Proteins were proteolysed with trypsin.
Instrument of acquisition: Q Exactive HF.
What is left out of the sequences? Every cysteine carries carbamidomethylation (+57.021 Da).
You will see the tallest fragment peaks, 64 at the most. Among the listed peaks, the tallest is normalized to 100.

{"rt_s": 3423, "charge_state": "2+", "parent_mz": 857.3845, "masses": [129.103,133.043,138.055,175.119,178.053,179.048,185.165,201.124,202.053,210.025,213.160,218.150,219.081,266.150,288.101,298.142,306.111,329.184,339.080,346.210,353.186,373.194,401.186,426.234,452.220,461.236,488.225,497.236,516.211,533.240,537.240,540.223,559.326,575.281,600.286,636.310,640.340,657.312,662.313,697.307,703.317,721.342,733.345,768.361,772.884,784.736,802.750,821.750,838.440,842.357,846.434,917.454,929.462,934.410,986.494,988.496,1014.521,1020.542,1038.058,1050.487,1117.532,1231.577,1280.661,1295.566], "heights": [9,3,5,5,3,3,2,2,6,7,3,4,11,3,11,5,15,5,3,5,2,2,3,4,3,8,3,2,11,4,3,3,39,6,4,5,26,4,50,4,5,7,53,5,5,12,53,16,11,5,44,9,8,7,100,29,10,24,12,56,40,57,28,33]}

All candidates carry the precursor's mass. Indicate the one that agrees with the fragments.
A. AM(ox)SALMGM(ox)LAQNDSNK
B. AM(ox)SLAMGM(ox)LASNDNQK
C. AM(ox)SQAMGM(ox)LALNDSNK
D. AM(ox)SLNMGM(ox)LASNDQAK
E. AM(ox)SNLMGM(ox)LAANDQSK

The answer is AM(ox)SLNMGM(ox)LASNDQAK, option D.

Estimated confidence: high, 99%
Peaks accounted for: 986.494 y_10-CH4SO | 1231.577 y_12-CH4SO | 1050.487 y_10 | 733.345 y_7 | 662.313 y_6 | 846.434 y_8 | 1117.532 y_11-CH4SO | 1295.566 y_12 | 306.111 b_3 | 219.081 b_2 | 516.211 b_5-NH3 | 288.101 b_3-H2O | 129.103 y_1-H2O | 461.236 y_4 | 575.281 y_5 | 346.210 y_3 | 329.184 y_3-NH3 | 600.286 b_6-CH4SO | 218.150 y_2 | 533.240 b_5 | 488.225 y_9-H2O^2 | 401.186 b_4-H2O | 497.236 y_9^2 | 201.124 y_2-NH3